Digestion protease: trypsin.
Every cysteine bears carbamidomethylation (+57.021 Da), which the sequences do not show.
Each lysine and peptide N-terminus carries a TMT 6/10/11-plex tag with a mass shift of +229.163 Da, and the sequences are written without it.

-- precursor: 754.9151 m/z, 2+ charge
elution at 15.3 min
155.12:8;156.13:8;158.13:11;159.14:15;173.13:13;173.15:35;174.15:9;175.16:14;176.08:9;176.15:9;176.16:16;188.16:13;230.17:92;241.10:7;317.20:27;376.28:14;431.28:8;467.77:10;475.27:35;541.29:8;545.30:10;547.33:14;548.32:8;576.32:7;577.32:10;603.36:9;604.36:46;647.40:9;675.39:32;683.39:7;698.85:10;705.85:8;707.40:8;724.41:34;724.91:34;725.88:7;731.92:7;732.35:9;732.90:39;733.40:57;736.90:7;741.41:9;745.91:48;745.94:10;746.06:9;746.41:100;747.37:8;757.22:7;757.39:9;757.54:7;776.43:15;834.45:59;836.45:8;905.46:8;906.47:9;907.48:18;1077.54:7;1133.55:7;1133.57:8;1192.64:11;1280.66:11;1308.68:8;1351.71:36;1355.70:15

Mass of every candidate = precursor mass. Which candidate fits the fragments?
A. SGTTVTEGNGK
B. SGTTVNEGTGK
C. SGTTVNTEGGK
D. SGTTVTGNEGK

Candidate A: SGTTVTEGNGK.

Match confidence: confident
Peaks accounted for: 230.17 (tag ion), 317.20 (b1), 376.28 (y1), 475.27 (b3), 547.33 (y3), 576.32 (b4), 604.36 (y4), 675.39 (b5), 733.40 (y5), 745.91 (precursor-H2O^2+), 746.41 (precursor-NH3^2+), 776.43 (b6), 834.45 (y6), 905.46 (b7), 906.47 (b7 isotope), 1133.57 (b10), 1192.64 (y10)